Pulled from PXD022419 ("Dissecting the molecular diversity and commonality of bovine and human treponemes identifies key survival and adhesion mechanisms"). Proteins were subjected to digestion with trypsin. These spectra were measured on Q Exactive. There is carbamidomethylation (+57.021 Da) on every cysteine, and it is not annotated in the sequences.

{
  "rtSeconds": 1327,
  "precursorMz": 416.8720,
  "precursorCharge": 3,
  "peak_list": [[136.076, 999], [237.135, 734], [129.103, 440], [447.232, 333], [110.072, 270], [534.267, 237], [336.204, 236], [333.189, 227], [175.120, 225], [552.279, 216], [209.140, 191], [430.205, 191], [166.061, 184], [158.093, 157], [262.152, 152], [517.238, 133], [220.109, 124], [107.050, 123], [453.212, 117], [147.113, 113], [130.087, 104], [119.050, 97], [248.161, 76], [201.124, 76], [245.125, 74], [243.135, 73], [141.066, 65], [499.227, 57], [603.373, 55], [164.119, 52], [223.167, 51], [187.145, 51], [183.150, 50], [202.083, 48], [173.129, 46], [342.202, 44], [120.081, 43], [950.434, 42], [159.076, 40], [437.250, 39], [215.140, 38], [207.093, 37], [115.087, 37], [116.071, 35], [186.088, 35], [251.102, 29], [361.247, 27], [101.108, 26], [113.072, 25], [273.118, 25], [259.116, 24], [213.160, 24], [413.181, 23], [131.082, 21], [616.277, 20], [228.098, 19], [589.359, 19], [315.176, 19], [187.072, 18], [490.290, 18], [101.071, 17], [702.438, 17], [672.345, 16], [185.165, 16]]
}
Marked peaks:
136.076	imm(Y)
237.135	b2+
447.232	y4+
110.072	imm(H)
534.267	y5+
336.204	b3+
333.189	y3+
175.120	y1+
552.279	b5+
209.140	a2+
430.205	y4-NH3+
158.093	y1-NH3+
262.152	y2+
517.238	y5-NH3+
453.212	int(HVTD)
201.124	int(VT)
245.125	y2-NH3+
141.066	int(AS-H2O)
202.083	int(SN)
173.129	int(VT-CO)
159.076	int(AS)
437.250	b4+
186.088	int(NA)
251.102	int(YS)
273.118	int(SNA)
131.082	int(AS-CO)
315.176	y3-H2O+
Proposed sequence: VHVTDYSNASR
Chance of being right: 0.99
PTMs: none | Formula: C52H81N17O19 | Calculated mass: 1247.5895 Da | Precursor error: +3.8 ppm | Bond coverage: 9 of 10 | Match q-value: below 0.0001 | Order not fixed by the main ion series: V1-H2